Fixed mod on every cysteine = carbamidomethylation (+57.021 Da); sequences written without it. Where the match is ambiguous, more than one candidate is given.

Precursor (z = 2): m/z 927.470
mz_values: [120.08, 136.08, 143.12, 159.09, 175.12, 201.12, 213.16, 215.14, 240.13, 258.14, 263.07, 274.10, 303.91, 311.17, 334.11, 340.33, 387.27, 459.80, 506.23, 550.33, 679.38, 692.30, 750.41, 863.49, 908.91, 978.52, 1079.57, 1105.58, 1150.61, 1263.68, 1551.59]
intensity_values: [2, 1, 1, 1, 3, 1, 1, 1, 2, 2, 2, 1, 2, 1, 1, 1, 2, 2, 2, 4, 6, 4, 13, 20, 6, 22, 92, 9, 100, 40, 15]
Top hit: GLSADM[+15.9949]LATDLAEYLVR (near certain)
PTMs: oxidation on M6
Chemical formula: C80H132N20O28S
Theoretical neutral mass: 1852.9241 Da
Cleavages seen: 11 of 16
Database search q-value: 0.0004
Protein match: argininosuccinate lyase (PPAR00522_LOCUS21119, A0A7S0VKC7)
Measured neutral mass: 1852.925 Da
Identified fragments:
y10	1150.61
y9	1079.57
y11	1263.68
y8	978.52
y7	863.49
y6	750.41
y5	679.38
y4	550.33
y1	175.12
b3-H2O	240.13
y3	387.27
internal DM[+15.9949]	263.07
b3	258.14
internal SAD	274.10
immonium Y	136.08
internal ADM[+15.9949]	334.11
internal LS	201.12
b4-H2O	311.17
internal LV	213.16
a2	143.12

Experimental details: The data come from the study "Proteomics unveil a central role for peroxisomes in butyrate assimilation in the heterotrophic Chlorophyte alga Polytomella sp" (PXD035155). Species of origin: Polytomella sp. SAG 198.80. The sample: strain: SAG 198.80; material: cells; medium: HAP medium with acetate (1 gC/L); time: exponential growth phase. Proteins were proteolysed with trypsin. Data were collected on Q Exactive HF.